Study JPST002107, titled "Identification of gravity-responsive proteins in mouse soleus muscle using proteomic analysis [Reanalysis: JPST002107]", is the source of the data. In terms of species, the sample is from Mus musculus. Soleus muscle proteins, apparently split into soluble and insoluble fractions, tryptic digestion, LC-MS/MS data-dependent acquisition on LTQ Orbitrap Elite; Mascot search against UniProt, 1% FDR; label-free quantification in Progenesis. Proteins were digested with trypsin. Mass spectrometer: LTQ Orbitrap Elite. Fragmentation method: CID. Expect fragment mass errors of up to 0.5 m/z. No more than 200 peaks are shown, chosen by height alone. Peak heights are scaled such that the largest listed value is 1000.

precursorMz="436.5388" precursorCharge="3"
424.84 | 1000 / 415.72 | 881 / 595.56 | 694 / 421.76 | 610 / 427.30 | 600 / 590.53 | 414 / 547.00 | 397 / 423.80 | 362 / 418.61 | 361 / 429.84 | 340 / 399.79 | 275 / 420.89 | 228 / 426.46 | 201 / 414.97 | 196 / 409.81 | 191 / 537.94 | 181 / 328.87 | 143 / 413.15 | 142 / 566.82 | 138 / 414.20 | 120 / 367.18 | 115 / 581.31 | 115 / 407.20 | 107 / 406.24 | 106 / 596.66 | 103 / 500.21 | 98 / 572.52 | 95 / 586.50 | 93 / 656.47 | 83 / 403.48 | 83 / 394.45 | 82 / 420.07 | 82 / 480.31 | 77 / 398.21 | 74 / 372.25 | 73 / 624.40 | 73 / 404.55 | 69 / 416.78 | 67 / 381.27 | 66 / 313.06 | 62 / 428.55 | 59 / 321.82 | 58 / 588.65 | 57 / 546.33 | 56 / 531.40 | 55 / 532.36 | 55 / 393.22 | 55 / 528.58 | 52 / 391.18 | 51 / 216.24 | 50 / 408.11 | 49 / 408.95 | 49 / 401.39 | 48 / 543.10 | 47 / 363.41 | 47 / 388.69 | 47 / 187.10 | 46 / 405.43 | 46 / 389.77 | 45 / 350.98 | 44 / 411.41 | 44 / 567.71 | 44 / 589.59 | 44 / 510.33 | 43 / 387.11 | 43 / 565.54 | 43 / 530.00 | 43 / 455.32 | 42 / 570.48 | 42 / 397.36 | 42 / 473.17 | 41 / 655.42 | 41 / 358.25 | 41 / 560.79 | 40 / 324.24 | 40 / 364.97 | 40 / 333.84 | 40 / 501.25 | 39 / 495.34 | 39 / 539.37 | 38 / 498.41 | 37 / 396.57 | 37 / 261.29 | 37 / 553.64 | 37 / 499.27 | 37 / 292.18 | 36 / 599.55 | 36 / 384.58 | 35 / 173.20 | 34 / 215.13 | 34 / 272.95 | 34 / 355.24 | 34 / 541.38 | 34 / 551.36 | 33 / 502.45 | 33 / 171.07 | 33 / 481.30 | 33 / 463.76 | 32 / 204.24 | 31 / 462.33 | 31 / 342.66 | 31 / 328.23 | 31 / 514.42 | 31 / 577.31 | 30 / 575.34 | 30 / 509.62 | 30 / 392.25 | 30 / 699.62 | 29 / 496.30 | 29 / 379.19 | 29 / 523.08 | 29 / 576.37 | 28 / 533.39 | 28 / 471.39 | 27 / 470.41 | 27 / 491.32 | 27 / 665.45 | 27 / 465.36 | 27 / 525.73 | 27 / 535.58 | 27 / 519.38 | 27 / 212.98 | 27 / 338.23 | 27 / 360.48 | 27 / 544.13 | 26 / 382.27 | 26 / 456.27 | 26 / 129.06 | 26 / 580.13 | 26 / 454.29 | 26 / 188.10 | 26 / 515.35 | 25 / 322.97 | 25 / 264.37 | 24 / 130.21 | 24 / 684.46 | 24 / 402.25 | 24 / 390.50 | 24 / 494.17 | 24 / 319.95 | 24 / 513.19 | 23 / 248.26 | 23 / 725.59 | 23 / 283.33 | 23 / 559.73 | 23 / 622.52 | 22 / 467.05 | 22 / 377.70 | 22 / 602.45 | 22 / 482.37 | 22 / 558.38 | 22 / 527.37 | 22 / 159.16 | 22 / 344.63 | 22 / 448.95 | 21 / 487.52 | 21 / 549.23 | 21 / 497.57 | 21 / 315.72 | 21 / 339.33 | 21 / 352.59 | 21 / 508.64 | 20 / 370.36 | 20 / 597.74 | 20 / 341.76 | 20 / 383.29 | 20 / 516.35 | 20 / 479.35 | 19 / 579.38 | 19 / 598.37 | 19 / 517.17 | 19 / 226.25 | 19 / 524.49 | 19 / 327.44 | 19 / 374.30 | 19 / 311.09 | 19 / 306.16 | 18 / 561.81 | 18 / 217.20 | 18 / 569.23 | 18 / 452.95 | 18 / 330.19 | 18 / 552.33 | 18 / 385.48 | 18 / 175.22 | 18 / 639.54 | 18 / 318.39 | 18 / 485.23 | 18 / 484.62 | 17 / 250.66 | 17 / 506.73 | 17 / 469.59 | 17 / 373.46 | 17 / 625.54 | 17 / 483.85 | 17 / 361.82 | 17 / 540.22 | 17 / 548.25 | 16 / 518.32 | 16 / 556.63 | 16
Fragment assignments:
y10++ 590.53
y9++ 547.00
y9-H2O++ 537.94
y3+ 367.18
b10++ or y10-H2O++ 581.31
b10-H2O++ 572.52
Suggested sequence: (+57.02)-ASTHETWAYGK
How sure: 70%
Alternatives: -